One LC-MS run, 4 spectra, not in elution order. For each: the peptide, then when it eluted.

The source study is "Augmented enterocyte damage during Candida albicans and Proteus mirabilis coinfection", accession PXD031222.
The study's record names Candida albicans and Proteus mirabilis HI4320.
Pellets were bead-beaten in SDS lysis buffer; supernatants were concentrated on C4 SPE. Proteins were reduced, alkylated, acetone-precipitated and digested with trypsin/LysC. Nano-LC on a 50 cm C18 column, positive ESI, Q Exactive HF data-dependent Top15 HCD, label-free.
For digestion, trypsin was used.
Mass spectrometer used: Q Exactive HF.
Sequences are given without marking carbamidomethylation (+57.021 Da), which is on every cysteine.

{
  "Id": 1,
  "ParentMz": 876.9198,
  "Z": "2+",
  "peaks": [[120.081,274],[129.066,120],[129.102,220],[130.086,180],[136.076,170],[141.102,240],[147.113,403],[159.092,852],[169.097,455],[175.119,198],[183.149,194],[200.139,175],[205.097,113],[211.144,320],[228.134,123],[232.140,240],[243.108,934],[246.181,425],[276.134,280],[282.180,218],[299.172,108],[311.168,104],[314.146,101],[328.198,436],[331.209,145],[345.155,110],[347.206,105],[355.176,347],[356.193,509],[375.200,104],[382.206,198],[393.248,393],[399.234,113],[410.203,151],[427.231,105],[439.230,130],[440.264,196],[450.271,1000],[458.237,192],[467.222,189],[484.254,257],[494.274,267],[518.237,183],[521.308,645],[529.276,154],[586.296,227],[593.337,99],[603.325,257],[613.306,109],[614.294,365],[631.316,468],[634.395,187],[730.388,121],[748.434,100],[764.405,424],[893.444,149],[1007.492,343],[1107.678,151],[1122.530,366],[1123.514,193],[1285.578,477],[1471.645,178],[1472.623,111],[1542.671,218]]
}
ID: IPAWYDNEGNVYVGR
Reliability: high
Peak labels: 159.092 immonium W; 1285.578 y11+; 631.316 b5+; 764.405 y7+; 1122.530 y10+; 355.176 internal PAW; 1007.492 y9+; 211.144 b2+; 494.274 y4+; 603.325 a5+; 232.140 y2+; 1542.671 y13+; 282.180 b3+; 175.119 y1+; 183.149 a2+; 518.237 internal PAWY; 1471.645 y12+; 136.076 immonium Y; 893.444 y8+; 331.209 y3+; 613.306 b5-H2O+; 593.337 y5+
tR = 98.8 min

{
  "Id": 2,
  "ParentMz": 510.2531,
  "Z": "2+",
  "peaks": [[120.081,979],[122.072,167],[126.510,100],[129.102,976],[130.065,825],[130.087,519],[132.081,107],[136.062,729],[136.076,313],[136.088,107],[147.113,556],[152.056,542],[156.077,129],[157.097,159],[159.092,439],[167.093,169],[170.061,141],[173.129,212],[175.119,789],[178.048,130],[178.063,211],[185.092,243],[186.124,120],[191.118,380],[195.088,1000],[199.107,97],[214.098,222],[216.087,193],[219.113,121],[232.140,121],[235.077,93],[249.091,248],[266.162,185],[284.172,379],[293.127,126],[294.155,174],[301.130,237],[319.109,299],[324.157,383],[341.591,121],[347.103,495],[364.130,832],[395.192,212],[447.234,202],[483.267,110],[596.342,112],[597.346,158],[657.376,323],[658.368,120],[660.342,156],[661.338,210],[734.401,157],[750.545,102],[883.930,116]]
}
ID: M[+15.9949]TNPLYHK
Reliability: high
Peak labels: 129.102 y1-H2O+; 147.113 y1+; 130.087 y1-NH3+; 284.172 y2+; 657.376 y5+; 136.076 immonium Y; 249.091 b2+; 185.092 b2-CH4SO+; 447.234 y3+; 266.162 y2-H2O+
tR = 19.0 min

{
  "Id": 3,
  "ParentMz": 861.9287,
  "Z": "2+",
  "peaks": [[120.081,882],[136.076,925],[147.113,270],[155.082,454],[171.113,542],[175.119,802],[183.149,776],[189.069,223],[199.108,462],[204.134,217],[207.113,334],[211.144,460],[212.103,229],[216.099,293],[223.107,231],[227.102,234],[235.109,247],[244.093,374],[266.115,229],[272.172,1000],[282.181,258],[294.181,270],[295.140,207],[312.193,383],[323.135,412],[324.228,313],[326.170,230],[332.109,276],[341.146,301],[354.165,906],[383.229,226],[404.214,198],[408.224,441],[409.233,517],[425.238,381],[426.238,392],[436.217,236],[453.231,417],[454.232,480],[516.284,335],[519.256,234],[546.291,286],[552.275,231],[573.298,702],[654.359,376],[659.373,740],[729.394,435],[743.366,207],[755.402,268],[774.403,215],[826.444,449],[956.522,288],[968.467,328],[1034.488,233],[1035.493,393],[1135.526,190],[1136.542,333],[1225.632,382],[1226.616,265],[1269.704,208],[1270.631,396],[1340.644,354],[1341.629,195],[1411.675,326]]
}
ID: [-17.0265]-QELVSDEIATHIEAGK
Reliability: high
Peak labels: 354.165 b3+; 826.444 y8+; 453.231 b4+; 1270.631 y12+; 425.238 a4+; 654.359 y6+; 968.467 b9+; 147.113 y1+; 755.402 y7+; 326.170 a3+; 204.134 y2+; 404.214 y4+
Further peaks fit a co-eluting peptide: EGPGITLVNIGVGPSNAK (2+, m/z 861.97): 341.146 b4+; 454.232 b5+; 573.298 y6+; 729.394 y8+; 956.522 y10+
tR = 114.3 min

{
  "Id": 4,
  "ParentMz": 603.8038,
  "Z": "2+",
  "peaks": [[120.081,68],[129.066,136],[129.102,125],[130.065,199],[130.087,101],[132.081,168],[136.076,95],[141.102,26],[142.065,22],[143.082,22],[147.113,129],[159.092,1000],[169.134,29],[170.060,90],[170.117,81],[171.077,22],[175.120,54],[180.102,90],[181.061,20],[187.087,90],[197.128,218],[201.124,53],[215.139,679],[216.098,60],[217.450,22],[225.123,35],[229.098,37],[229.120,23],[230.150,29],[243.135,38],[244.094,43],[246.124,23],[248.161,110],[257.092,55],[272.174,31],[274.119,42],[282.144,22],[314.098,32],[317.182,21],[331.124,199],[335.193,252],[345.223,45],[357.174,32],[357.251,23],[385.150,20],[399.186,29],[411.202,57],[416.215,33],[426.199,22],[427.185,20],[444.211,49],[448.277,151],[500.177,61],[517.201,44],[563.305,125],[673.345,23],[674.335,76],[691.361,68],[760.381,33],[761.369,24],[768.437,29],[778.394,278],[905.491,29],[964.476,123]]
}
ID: EIWSQDLSTK
Reliability: high
Peak labels: 159.092 immonium W; 215.139 a2+; 778.394 y7+; 335.193 y3+; 331.124 internal SQD; 448.277 y4+; 147.113 y1+; 563.305 y5+; 129.102 y1-H2O+; 964.476 y8+; 248.161 y2+; 130.087 y1-NH3+; 674.335 y6-NH3+; 691.361 y6+; 216.098 internal SQ; 411.202 b3-H2O+; 201.124 internal LS; 444.211 internal SQDL; 517.201 internal WSQD; 244.094 internal QD; 274.119 internal WS; 243.135 b2+; 225.123 b2-H2O+; 760.381 y7-H2O+; 230.150 y2-H2O+; 761.369 y7-NH3+; 246.124 internal WS-CO; 229.120 internal DL; 317.182 y3-H2O+
tR = 56.6 min